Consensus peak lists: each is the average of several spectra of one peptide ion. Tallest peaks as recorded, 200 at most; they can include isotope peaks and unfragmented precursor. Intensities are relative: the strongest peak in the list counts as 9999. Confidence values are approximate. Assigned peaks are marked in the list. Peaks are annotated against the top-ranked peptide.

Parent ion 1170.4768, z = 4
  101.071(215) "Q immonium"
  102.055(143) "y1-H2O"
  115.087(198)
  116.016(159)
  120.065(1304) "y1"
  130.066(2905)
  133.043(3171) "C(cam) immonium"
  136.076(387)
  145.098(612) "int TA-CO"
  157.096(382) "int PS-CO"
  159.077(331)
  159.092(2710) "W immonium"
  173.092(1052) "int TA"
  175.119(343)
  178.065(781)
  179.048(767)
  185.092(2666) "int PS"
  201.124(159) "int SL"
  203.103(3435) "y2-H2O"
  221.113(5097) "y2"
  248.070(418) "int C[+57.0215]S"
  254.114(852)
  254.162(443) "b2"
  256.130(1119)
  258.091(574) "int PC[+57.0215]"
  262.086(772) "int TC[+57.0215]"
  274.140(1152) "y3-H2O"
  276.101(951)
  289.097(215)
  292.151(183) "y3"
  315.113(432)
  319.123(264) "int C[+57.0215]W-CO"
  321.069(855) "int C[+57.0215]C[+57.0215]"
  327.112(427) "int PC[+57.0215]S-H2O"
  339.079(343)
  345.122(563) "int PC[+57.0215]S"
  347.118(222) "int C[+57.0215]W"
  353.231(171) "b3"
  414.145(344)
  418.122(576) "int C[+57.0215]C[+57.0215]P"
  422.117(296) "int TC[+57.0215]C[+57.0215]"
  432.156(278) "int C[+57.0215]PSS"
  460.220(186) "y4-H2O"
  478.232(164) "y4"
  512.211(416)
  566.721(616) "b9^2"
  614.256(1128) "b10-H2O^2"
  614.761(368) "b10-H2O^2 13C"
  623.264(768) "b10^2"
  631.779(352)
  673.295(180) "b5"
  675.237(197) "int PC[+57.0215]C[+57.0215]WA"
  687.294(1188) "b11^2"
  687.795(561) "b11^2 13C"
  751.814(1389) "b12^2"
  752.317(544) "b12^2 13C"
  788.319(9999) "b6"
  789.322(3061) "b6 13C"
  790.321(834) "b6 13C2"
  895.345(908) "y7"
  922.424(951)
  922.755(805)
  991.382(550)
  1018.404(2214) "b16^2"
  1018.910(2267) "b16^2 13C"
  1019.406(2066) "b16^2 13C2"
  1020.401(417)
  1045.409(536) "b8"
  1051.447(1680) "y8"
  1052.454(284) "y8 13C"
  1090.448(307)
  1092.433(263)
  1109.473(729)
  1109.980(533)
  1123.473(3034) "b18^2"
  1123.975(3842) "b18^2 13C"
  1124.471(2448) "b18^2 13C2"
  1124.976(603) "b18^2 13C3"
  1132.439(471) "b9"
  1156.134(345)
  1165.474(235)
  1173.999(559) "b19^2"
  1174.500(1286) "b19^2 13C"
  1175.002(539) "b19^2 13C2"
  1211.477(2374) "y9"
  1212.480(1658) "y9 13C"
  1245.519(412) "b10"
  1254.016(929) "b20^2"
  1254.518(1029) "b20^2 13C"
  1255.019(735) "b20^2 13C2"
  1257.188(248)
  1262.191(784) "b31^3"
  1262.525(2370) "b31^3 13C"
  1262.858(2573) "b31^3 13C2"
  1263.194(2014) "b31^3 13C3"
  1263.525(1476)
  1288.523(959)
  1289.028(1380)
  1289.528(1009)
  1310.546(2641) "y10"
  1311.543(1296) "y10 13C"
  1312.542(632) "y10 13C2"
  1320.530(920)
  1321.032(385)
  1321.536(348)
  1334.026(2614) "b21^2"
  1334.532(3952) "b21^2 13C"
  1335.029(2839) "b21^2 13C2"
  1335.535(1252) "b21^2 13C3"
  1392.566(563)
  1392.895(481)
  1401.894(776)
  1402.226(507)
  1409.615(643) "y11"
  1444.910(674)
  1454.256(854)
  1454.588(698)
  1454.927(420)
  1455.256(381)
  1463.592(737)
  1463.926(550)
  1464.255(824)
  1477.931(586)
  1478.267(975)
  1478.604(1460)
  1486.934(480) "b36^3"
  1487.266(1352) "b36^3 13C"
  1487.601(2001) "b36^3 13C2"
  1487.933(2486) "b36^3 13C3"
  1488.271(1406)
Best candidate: RPVC[+57.0215]C[+57.0215]DPC[+57.0215]SLQEGC[+57.0215]C[+57.0215]RPITC[+57.0215]C[+57.0215]PSSC[+57.0215]TAVVC[+57.0215]RPC[+57.0215]C[+57.0215]WATT (99%)
PTMs: carbamidomethylation on C4, carbamidomethylation on C5, carbamidomethylation on C8, carbamidomethylation on C14, carbamidomethylation on C15, carbamidomethylation on C20, carbamidomethylation on C21, carbamidomethylation on C25, carbamidomethylation on C30, carbamidomethylation on C33 and carbamidomethylation on C34
Formula: C183H296N60O62S11

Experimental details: The material is from Homo sapiens. Fragmentation used: HCD.